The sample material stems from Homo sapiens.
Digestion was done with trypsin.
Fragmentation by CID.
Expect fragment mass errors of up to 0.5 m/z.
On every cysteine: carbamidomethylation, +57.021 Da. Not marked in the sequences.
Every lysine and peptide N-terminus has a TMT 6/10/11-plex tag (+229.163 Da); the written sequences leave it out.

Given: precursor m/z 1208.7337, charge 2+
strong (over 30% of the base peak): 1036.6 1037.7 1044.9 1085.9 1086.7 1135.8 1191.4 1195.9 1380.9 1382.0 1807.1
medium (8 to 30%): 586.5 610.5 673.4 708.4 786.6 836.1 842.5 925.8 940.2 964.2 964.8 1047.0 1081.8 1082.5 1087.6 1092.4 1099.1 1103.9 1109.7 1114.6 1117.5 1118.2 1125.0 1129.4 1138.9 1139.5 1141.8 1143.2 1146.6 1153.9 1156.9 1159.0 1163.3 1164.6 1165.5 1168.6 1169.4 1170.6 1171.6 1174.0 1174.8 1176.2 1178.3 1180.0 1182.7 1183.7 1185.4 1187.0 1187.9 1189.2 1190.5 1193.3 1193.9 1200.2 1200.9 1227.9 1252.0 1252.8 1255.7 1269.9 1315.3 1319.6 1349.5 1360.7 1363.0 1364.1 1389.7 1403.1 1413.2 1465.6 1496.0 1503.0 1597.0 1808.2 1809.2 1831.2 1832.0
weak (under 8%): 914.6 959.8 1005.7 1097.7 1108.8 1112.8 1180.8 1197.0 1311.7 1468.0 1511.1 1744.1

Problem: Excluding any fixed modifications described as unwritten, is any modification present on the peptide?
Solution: No, none.

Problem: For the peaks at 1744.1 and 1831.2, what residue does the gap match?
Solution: Gap: 87.1 | Match: serine (S) | Residue mass: 87.0

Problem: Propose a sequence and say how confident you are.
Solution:
1. VPLAPITDPQQLQLSPLK [99%]

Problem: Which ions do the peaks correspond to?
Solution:
  586.5 y3
  610.5 b4
  673.4 y4
  786.6 y5
  914.6 y6
  1036.6 b8
  1037.7 b8 isotope
  1044.9 y17++
  1380.9 y10
  1382.0 y10 isotope
  1496.0 y11
  1503.0 b12
  1597.0 y12
  1744.1 b14
  1807.1 y14
  1808.2 y14 isotope
  1831.2 b15
  1832.0 b15 isotope

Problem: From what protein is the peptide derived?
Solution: Ribonucleoside-diphosphate reductase subunit M2 (RRM2, P31350), residues 6 to 23.

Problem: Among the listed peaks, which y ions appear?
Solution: y3, y4, y5, y6, y10, y11, y12, y14 and y17.

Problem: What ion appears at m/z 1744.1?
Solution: m/z 1744.1 is labelled b14, which refers to the first 14 residues (VPLAPITDPQQLQL), charge 1+.